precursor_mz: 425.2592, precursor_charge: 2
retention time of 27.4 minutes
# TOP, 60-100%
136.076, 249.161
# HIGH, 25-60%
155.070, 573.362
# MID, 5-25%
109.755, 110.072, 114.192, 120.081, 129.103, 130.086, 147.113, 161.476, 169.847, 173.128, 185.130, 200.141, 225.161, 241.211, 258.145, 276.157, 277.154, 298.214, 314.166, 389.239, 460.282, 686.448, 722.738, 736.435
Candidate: YILAIEK
Reliability: firm
Mods: none | Chemical formula: C41H68N8O11 | Calculated mass: 848.5008 Da | Mass error: +3.6 ppm | Share of listed intensity explained: 67% | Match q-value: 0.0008 | Order taken from the database: none
Peaks accounted for: 129.103 (y1-H2O), 130.086 (y1-NH3), 136.076 (Y immonium), 147.113 (y1), 185.130 (int(LA)), 249.161 (a2), 258.145 (y2-H2O), 276.157 (y2), 277.154 (b2), 298.214 (int(ILA)), 389.239 (y3), 460.282 (y4), 573.362 (y5), 686.448 (y6)

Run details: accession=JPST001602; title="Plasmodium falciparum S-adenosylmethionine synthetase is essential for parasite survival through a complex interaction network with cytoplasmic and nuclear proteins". Experimental condition: organism: Plasmodium falciparum; strain: NF54; extract: streptavidin pull-down of biotinylated proteins; method: nanoLC-MS/MS Orbitrap Exploris 480 DDA positive mode. Digestion enzyme: trypsin. Which fragmentation method? HCD.